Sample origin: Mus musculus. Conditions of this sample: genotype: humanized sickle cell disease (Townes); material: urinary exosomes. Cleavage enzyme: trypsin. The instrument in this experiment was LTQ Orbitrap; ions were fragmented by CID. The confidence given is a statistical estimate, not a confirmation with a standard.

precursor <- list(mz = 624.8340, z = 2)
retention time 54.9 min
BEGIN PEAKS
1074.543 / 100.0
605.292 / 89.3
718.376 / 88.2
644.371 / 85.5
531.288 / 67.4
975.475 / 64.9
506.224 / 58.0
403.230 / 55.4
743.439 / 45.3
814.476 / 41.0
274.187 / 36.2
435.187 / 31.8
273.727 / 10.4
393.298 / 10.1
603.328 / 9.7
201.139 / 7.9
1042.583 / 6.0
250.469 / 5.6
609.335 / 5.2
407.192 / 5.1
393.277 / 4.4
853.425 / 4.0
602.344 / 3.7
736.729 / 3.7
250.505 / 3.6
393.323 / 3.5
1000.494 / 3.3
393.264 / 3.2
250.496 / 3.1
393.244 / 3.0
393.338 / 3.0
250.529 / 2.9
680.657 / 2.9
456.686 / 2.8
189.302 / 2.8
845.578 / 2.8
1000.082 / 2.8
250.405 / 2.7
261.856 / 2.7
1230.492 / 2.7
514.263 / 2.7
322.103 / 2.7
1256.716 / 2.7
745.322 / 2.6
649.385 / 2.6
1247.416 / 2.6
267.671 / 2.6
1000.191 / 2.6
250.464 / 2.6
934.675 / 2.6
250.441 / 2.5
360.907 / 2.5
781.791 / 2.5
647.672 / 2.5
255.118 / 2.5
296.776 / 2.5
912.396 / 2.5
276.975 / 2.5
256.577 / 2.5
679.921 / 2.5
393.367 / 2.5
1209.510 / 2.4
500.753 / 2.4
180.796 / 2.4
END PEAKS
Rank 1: [Carbamyl]-YDIAVIQEVR
Confidence: 90%
Alternatives: n/a
Modified residues: carbamylation on the N-terminus; Calculated monoisotopic mass: 1247.6510 Da; Precursor error: +2.0 ppm; Cleavages seen: 9 of 9; Residues whose order the peaks leave open: none
Annotated peaks:
BEGIN PEAKS
1074.543 / 100.0 [b9]
605.292 / 89.3 [b5]
718.376 / 88.2 [b6]
644.371 / 85.5 [y5]
531.288 / 67.4 [y4]
975.475 / 64.9 [b8]
506.224 / 58.0 [b4]
403.230 / 55.4 [y3]
743.439 / 45.3 [y6]
814.476 / 41.0 [y7]
274.187 / 36.2 [y2]
435.187 / 31.8 [b3]
273.727 / 10.4 [?]
393.298 / 10.1 [?]
603.328 / 9.7 [?]
201.139 / 7.9 [?]
1042.583 / 6.0 [y9]
250.469 / 5.6 [?]
609.335 / 5.2 [?]
407.192 / 5.1 [a3]
393.277 / 4.4 [?]
853.425 / 4.0 [?]
602.344 / 3.7 [?]
736.729 / 3.7 [?]
250.505 / 3.6 [?]
393.323 / 3.5 [?]
1000.494 / 3.3 [?]
393.264 / 3.2 [?]
250.496 / 3.1 [?]
393.244 / 3.0 [?]
393.338 / 3.0 [?]
250.529 / 2.9 [?]
680.657 / 2.9 [?]
456.686 / 2.8 [?]
189.302 / 2.8 [?]
845.578 / 2.8 [?]
1000.082 / 2.8 [?]
250.405 / 2.7 [?]
261.856 / 2.7 [?]
1230.492 / 2.7 [?]
514.263 / 2.7 [y4-17]
322.103 / 2.7 [b2]
1256.716 / 2.7 [?]
745.322 / 2.6 [?]
649.385 / 2.6 [?]
1247.416 / 2.6 [?]
267.671 / 2.6 [?]
1000.191 / 2.6 [?]
250.464 / 2.6 [?]
934.675 / 2.6 [?]
250.441 / 2.5 [?]
360.907 / 2.5 [?]
781.791 / 2.5 [?]
647.672 / 2.5 [?]
255.118 / 2.5 [?]
296.776 / 2.5 [?]
912.396 / 2.5 [?]
276.975 / 2.5 [?]
256.577 / 2.5 [?]
679.921 / 2.5 [?]
393.367 / 2.5 [?]
1209.510 / 2.4 [?]
500.753 / 2.4 [?]
180.796 / 2.4 [?]
END PEAKS